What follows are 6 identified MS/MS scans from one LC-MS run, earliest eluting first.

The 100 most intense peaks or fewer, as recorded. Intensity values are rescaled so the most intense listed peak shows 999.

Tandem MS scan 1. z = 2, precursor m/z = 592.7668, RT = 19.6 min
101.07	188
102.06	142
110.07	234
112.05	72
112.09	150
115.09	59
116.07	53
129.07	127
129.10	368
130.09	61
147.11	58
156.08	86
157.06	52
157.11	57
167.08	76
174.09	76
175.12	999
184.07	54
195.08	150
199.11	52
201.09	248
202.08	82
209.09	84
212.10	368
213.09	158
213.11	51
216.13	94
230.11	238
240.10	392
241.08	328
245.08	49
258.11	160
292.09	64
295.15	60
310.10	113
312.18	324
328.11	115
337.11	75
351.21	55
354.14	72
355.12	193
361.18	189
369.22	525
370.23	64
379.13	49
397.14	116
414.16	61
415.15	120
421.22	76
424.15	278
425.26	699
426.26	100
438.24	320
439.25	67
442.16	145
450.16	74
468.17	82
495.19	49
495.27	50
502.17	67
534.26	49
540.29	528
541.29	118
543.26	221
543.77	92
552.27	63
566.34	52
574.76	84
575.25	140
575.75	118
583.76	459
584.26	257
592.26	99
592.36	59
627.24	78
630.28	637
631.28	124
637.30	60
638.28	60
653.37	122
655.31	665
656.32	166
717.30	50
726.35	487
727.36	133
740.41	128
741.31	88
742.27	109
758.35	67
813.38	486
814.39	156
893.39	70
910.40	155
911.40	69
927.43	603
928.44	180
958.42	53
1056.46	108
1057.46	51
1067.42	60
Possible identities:
* QENSADDLHR	99%
From protein: Protein DOP1B (DOP1B, Q9Y3R5)
Fragment ions:
  175.12 y1+
  425.26 y3+
  655.31 y5+
  927.43 y8+
  540.29 y4+
  726.35 y6+
  813.38 y7+
  583.76 parent-H2O++
  240.10 b2-H2O+
  241.08 b2-NH3+
  312.18 y2+
  584.26 parent-H2O++ iso1
  230.11 a2+
  110.07 immonium H
  355.12 b3-NH3+
  101.07 a1+
  656.32 y5+ iso1
  258.11 b2+
  814.39 y7+ iso1
  910.40 y8-NH3+
  112.09 immonium R-NH3
  442.16 b4-NH3+
  102.06 immonium E
  727.36 y6+ iso1
  541.29 y4+ iso1
  742.27 b7-H2O+
  1056.46 y9+
  426.26 y3+ iso1
  202.08 internal NS
  627.24 b6-H2O+
  174.09 internal NS-CO
  354.14 b3-H2O+
  911.40 y8-NH3+ iso1
  638.28 y5-NH3+
  637.30 y5-H2O+
  295.15 y2-NH3+
  157.11 y1-H2O+
  184.07 internal NS-H2O
  1057.46 y9+ iso1

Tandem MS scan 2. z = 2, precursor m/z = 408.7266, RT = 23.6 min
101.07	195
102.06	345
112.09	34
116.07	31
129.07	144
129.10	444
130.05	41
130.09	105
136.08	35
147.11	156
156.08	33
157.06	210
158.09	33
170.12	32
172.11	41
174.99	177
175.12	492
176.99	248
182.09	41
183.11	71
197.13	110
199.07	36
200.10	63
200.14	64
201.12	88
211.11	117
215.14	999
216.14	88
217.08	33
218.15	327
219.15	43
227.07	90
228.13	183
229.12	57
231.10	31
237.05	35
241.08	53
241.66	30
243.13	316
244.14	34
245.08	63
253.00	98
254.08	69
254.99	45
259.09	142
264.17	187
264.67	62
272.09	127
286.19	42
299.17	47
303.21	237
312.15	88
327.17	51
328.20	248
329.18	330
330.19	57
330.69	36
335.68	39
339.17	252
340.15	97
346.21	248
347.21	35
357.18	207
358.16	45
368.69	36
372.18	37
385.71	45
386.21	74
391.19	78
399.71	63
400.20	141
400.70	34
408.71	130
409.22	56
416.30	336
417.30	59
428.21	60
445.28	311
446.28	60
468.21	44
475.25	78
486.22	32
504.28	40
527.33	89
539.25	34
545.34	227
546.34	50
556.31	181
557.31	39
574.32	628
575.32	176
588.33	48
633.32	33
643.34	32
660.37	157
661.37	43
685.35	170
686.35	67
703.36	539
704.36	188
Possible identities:
* LEEVQAK	99%
From protein: N-acetylgalactosamine kinase (GALK2, Q01415)
Fragment ions:
  215.14 a2+
  574.32 y5+
  703.36 y6+
  129.10 y1-H2O+
  102.06 immonium E
  329.18 y3-NH3+
  218.15 y2+
  243.13 b2+
  445.28 y4+
  339.17 internal EVQ-H2O
  328.20 y3-H2O+
  346.21 y3+
  357.18 internal EVQ
  101.07 immonium Q
  704.36 y6+ iso1
  556.31 y5-H2O+
  575.32 y5+ iso1
  685.35 y6-H2O+
  147.11 y1+
  130.09 y1-NH3+
  201.12 y2-NH3+
  216.14 a2+ iso1
  686.35 y6-H2O+ iso1
  200.14 y2-H2O+
  428.21 internal EVQA
  446.28 y4+ iso1
  330.19 y3-NH3+ iso1
  299.17 internal VQA
  358.16 internal EEV
  219.15 y2+ iso1
  557.31 y5-H2O+ iso1
  372.18 b3+
  347.21 y3+ iso1
  244.14 b2+ iso1
  486.22 internal EEVQ

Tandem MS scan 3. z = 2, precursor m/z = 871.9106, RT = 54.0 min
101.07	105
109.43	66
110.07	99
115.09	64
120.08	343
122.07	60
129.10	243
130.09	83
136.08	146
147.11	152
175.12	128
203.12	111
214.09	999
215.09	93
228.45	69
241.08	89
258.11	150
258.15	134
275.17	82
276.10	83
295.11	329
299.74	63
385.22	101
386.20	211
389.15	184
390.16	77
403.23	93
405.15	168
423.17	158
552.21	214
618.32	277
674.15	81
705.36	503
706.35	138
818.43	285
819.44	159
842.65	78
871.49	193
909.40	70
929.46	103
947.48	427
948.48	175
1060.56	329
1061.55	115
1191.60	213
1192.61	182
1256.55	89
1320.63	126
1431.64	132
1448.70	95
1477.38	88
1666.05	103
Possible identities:
* FM[Oxidation]QEMIELSSQQQK	99%
From protein: ER degradation-enhancing alpha-mannosidase-like protein 3 (EDEM3, Q9BZQ6)
Fragment ions:
  705.36 y6+
  947.48 y8+
  120.08 immonium F
  1060.56 y9+
  295.11 b2+
  818.43 y7+
  618.32 y5+
  129.10 y1-H2O+
  552.21 b4+
  1191.60 y10+
  386.20 y3-NH3+
  389.15 internal QEM
  1192.61 y10+ iso1
  948.48 y8+ iso1
  405.15 internal M[Oxidation]QE
  819.44 y7+ iso1
  423.17 b3+
  147.11 y1+
  258.11 internal QE
  706.35 y6+ iso1
  258.15 y2-NH3+
  1320.63 y11+
  1061.55 y9+ iso1
  101.07 immonium Q
  929.46 y8-H2O+
  385.22 y3-H2O+
  1448.70 y12+
  403.23 y3+
  276.10 internal M[Oxidation]Q
  130.09 y1-NH3+
  275.17 y2+

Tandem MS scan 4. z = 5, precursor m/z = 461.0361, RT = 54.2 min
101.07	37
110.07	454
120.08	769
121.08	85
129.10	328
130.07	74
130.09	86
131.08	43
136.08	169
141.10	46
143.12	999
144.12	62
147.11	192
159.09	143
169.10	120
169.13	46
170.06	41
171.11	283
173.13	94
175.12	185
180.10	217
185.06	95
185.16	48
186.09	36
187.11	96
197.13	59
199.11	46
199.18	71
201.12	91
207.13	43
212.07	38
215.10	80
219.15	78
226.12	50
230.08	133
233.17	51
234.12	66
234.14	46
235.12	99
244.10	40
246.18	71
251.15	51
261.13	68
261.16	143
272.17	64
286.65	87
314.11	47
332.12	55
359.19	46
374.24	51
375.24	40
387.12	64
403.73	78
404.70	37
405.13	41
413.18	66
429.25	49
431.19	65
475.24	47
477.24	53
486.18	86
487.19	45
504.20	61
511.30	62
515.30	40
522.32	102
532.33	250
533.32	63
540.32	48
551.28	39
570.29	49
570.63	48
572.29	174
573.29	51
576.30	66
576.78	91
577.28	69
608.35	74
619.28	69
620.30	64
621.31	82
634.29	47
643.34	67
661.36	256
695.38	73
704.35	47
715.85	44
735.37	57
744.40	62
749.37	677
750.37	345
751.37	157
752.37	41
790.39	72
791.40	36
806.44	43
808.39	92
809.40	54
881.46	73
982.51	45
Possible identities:
* VDNFVANHLATHTWSPHLNK	99%
From protein: Biorientation of chromosomes in cell division protein 1-like 1 (BOD1L1, Q8NFC6)
Fragment ions:
  120.08 immonium F
  110.07 immonium H
  129.10 y1-H2O+
  147.11 y1+
  261.16 y2+
  159.09 immonium W
  187.11 a2+
  130.09 y1-NH3+
  121.08 immonium F iso1
  215.10 b2+
  608.35 y5+
  695.38 y6+
  881.46 y7+
  576.30 y15+++
  511.30 y4+
  374.24 y3+
  982.51 y8+
  131.08 y2++
  551.28 y9-H2O++

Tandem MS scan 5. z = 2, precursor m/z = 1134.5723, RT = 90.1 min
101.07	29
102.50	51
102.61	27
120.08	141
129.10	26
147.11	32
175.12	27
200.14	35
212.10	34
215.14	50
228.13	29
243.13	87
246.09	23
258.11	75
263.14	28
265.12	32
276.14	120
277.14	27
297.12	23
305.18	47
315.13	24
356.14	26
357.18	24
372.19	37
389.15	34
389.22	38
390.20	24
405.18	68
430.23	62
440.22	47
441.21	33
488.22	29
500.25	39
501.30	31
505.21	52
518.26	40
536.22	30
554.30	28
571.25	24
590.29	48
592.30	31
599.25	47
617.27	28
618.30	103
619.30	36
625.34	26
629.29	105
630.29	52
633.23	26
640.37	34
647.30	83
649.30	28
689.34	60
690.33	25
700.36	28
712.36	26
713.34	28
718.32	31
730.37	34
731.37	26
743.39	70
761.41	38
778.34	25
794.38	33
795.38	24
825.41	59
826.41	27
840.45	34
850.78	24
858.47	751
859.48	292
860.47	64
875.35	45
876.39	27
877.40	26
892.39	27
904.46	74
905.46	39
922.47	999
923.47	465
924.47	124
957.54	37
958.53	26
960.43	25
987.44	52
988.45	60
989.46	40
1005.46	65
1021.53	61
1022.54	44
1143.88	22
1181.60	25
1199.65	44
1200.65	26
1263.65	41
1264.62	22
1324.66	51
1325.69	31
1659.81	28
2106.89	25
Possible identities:
* ELFQEMNIELVPPYM[Oxidation]IASK	99%
From protein: Actin-like protein 6A (ACTL6A, O96019)
Fragment ions:
  922.47 y8+
  858.47 y8-CH4SO+
  923.47 y8+ iso1
  859.48 y8-CH4SO+ iso1
  120.08 immonium F
  924.47 y8+ iso2
  629.29 b5-H2O+
  618.30 internal PPYM[Oxidation]I
  243.13 b2+
  647.30 b5+
  904.46 y8-H2O+
  405.18 internal FQE
  1005.46 b8+
  1021.53 y9+
  988.45 b8-NH3+
  825.41 y7+
  987.44 b8-H2O+
  505.21 internal PPYM[Oxidation]
  630.29 b5-H2O+ iso1
  215.14 a2+
  305.18 y3+
  875.35 b7-NH3+
  1022.54 y9+ iso1
  1263.65 y11+
  989.46 b8-NH3+ iso1
  518.26 b4+
  905.46 y8-H2O+ iso1
  500.25 b4-H2O+
  389.22 internal LFQ
  761.41 y7-CH4SO+
  372.19 b3-H2O+
  957.54 y9-CH4SO+
  619.30 a5+
  389.15 internal QEM
  147.11 y1+
  501.30 y5-CH4SO+
  536.22 internal FQEM
  101.07 immonium Q
  488.22 internal EMNI
  826.41 y7+ iso1
  892.39 b7+
  129.10 y1-H2O+
  778.34 b6+
  390.20 b3+
  357.18 internal NIE

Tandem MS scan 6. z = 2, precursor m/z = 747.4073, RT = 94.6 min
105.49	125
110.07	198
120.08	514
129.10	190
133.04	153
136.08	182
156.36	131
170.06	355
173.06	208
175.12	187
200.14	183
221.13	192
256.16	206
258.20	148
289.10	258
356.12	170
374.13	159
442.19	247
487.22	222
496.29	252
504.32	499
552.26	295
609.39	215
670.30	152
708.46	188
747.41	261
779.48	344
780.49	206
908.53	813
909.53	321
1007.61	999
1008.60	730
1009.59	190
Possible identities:
* DGSNIVEAVLHLAR	99%
From protein: Ras and EF-hand domain-containing protein (RASEF, Q8IZ41)
Fragment ions:
  1007.61 y9+
  908.53 y8+
  779.48 y7+
  909.53 y8+ iso1
  747.41 parent++
  496.29 y4+
  487.22 b5+
  609.39 y5+
  173.06 b2+
  780.49 y7+ iso1
  110.07 immonium H
  708.46 y6+
  175.12 y1+
  356.12 b4-H2O+
  374.13 b4+

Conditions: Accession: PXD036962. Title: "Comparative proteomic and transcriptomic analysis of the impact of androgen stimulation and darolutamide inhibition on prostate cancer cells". The biological material was derived from Homo sapiens. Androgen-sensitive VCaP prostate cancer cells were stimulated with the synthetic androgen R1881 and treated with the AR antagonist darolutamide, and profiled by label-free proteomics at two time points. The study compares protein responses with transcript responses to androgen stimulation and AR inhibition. Sample conditions: strain: VCaP; material: prostate cancer cell line. Peptides were produced with trypsin as the protease. Which instrument and fragmentation? Q Exactive Plus and HCD.